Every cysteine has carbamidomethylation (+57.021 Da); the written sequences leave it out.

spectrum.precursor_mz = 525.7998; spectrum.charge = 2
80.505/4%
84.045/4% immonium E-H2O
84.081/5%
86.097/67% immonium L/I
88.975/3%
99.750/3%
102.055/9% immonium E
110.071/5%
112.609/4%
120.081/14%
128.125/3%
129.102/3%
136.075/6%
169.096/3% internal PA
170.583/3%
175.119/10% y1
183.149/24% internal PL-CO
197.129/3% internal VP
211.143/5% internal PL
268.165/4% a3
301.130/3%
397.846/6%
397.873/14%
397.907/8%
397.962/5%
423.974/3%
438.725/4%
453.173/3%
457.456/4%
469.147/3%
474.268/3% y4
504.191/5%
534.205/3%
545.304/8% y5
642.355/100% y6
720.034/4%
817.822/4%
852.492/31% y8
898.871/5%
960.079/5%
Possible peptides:
1. [+42.0106]-GVPLPAVAER, confident, 99%
Mods: acetylation on the N-terminus; Chemical formula: C47H79N13O14; Monoisotopic mass: 1049.5869 Da; Mass error: -1.8 ppm; Share of listed intensity explained: 68%; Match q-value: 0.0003; Organism: Schistosoma mansoni; Measured neutral mass: 1049.585 Da; Residues whose order the peaks leave open: G1-V2, P3-L4, V7-E9

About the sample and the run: Organism of origin: Schistosoma mansoni. Reanalysis of shotgun proteomics data from dissected esophageal fragments of adult Schistosoma mansoni worms, aimed at characterising esophageal gland proteins (such as MEG proteins) as potential vaccine antigens. The original design compared esophageal fragments with the posterior male body as a reference proteome. Conditions of this sample: material: esophageal fragment of adult worm; time: adult, 45 days after mouse infection. Digested with trypsin. Instrument: Q Exactive HF.